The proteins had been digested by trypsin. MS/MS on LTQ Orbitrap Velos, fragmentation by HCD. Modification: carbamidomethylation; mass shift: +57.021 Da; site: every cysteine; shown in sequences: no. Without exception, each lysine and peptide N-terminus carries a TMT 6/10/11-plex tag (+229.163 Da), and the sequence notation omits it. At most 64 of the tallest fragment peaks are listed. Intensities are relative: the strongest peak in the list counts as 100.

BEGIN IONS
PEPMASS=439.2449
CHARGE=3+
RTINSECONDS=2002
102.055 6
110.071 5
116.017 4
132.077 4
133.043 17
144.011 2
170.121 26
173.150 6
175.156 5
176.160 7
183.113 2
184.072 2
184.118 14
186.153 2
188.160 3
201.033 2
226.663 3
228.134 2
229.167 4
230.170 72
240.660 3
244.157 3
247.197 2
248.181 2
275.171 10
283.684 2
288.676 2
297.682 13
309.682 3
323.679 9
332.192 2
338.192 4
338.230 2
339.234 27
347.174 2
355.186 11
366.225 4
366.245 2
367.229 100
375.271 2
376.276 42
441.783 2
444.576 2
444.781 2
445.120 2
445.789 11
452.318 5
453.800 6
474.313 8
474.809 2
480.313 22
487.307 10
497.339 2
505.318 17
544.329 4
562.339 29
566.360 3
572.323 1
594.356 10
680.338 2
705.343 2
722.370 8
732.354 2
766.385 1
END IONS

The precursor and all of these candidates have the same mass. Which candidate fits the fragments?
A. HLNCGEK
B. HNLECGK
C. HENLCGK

Choice A, HLNCGEK. b and y ions matched: 10 for A, 6 for B and 3 for C.

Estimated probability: 0.98
Assigned peaks: y1 376.276 | y2 505.318 | y3 562.339 | y4 722.370 | b1 367.229 | b1++ 184.118 | b2 480.313 | b2++ 240.660 | b3 594.356 | b3++ 297.682 | y2-H2O 487.307 | y2-H2O++ 244.157 | y3-H2O 544.329 | y4-NH3 705.343 | b3-H2O++ 288.676 | a1 339.234 | a2 452.318 | a3 566.360 | LN internal 228.134 | Imm-E 102.055 | Imm-H 110.071 | Imm-C(cam) 133.043 | whole tag 230.170